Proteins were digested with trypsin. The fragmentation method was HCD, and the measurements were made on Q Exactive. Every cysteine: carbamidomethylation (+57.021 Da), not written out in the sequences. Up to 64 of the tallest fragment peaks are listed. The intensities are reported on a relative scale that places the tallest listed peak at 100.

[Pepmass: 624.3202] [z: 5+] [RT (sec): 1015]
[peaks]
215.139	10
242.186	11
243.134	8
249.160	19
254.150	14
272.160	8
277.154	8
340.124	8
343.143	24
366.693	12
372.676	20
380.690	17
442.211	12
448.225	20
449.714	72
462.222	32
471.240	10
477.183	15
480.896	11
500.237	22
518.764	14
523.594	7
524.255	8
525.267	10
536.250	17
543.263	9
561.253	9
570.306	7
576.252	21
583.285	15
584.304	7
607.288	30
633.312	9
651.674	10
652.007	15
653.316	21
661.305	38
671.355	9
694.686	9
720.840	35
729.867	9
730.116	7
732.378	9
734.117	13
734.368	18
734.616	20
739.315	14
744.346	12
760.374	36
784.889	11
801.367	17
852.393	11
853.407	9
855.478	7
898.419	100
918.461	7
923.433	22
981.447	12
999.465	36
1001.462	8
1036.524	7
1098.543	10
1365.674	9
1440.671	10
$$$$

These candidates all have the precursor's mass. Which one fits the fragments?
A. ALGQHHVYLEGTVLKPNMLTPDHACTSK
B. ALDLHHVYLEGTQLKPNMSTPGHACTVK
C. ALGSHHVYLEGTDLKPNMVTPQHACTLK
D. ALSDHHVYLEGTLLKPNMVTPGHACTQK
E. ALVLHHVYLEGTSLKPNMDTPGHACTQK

Option D. Totals of matched b and y ions: 0 for A, 0 for B, 2 for C, 27 for D and 9 for E.

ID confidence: 99%
Fragment ions:
| m/z | ion |
|---|---|
| 215.139 | int TL |
| 242.186 | int LK |
| 243.134 | int LE |
| 249.160 | int YL-CO |
| 254.150 | b3-H2O |
| 272.160 | b3 |
| 277.154 | int YL |
| 340.124 | int SDH |
| 343.143 | int PNM |
| 372.676 | y6^2 |
| 380.690 | b7^2 |
| 442.211 | int PNMV |
| 449.714 | y8^2 |
| 462.222 | b8^2 |
| 471.240 | int KPNM |
| 477.183 | int SDHH |
| 480.896 | y13^3 |
| 500.237 | y9^2 |
| 518.764 | b9^2 |
| 523.594 | y14^3 |
| 536.250 | y4 |
| 543.263 | int PNMVT |
| 583.285 | b10^2 |
| 607.288 | y5 |
| 633.312 | a6 |
| 651.674 | y18^3 |
| 652.007 | y18^3 M+1 |
| 653.316 | b12-H2O^2 |
| 661.305 | b6 |
| 694.686 | y19^3 |
| 720.840 | y13^2 |
| 732.378 | y20^3 |
| 744.346 | y6 |
| 760.374 | b7 |
| 784.889 | y14^2 |
| 801.367 | y7 |
| 898.419 | y8 |
| 923.433 | b8 |
| 999.465 | y9 |
| 1036.524 | b9 |
| 1098.543 | y10 |
| 1440.671 | y13 |